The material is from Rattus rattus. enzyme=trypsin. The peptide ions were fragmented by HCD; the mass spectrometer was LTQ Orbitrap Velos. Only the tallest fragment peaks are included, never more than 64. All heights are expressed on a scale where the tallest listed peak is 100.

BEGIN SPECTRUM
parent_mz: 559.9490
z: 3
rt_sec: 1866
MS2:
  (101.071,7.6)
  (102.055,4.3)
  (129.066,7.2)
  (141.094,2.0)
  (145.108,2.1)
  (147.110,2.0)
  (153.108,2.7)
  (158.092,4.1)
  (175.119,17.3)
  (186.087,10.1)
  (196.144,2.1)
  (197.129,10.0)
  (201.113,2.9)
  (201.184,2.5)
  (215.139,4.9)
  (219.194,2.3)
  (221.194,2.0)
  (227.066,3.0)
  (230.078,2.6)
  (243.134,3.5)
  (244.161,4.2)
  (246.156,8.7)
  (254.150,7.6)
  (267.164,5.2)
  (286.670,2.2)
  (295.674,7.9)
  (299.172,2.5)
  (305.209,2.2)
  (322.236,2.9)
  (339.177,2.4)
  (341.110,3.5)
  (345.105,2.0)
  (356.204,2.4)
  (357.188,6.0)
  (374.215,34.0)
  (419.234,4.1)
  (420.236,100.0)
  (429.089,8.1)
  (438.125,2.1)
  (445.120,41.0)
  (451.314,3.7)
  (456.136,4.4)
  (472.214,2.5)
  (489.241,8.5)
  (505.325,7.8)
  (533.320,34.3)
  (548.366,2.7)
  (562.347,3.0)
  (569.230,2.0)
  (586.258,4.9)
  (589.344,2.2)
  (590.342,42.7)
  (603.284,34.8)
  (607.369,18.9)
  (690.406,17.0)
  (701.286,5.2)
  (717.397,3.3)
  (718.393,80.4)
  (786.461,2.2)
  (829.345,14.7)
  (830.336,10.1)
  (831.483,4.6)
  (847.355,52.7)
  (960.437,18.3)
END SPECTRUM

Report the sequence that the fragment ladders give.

The precursor, m/z 559.9490 with charge state 3+, has neutral mass 1676.825 Da.

y series | from C-terminus | start H2O + H+ (19.018):
y1 175.119: +156.101 = R
y2 246.156: +71.037 = A
y3 374.215: +128.059 = Q
y4 489.241: +115.026 = D
y5 603.284: +114.043 = N
y7 847.355: +244.071 = a gap consistent with D + E, or M(+15.99) + P
y8 960.437: +113.082 = L/I
Gap from the last y ion to MH+: 717.40 = residues not identified by this step

From the N-terminus, the b series, with one proton (1.007) as its origin:
b1 420.236: +419.229 = D with the terminal +304.21
b2 533.320: +113.084 = L/I
b3 590.342: +57.022 = G
b5 831.483: +241.141 = a gap consistent with L/I + Q

Between the cleavages of b 590.342 and y 960.437, by the precursor mass: 128.06 = Q

From these steps alone: (+304.21)-DLGQL[244.071]NDQAR. I and L are not distinguished.

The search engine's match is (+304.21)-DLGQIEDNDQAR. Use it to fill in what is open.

ED weighs 244.070, for the gap of 244.071.
Calculated mass 1676.827 Da; observed 1676.825 Da.

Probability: 0.99
Ions assigned:
175.119,y1
246.156,y2
374.215,y3
489.241,y4
603.284,y5
847.355,y7
960.437,y8
420.236,b1
533.320,b2
590.342,b3
831.483,b5
158.092,y1-NH3
356.204,y3-H2O
357.188,y3-NH3
472.214,y4-NH3
586.258,y5-NH3
701.286,y6-NH3
829.345,y7-H2O
830.336,y7-NH3
505.325,a2
562.347,a3
186.087,internal GQ
215.139,internal IE-CO
230.078,internal DN
243.134,internal IE
299.172,internal LGQ
345.105,internal DND
101.071,immonium Q
102.055,immonium E
305.209,tag ion